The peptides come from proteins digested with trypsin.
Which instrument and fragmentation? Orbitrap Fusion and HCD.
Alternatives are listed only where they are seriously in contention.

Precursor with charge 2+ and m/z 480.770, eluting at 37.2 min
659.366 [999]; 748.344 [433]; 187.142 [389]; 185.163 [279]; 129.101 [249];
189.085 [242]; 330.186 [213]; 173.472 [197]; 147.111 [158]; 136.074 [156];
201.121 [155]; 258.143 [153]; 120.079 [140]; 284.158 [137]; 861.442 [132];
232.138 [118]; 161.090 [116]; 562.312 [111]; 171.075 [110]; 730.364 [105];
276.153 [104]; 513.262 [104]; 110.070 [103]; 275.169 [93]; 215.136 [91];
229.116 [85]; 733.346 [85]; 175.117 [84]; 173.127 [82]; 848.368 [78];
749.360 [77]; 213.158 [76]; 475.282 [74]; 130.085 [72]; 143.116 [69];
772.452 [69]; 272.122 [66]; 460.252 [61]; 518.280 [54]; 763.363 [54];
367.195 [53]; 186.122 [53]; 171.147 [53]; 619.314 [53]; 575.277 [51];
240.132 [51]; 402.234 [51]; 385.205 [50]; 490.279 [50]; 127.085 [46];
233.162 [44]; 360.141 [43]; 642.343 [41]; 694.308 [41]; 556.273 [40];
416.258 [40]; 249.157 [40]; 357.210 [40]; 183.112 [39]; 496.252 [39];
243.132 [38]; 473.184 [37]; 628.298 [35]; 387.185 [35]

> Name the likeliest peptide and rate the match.
TSIPSSLQK 99%

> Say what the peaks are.
129.10 -> y1-H2O, 130.09 -> y1-NH3, 147.11 -> y1, 161.09 -> a2, 171.08 -> b2-H2O, 189.09 -> b2, 258.14 -> y2-NH3, 272.12 -> PSS internal, 275.17 -> y2, 284.16 -> b3-H2O, 330.19 -> y6^2, 385.21 -> SIPS internal, 475.28 -> y4, 513.26 -> PSSLQ internal, 562.31 -> y5, 642.34 -> y6-NH3, 659.37 -> y6, 772.45 -> y7

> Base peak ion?
m/z: 659.366 | Ion: y6 | Description: the last 6 residues (PSSLQK), charge 1+

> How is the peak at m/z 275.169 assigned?
The peak at m/z 275.169 is y2: the last 2 residues (QK), charge 1+.

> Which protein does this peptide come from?
Complement C3 (W8PGK7), residues 283 to 291; number of other genes with the same peptide: 1.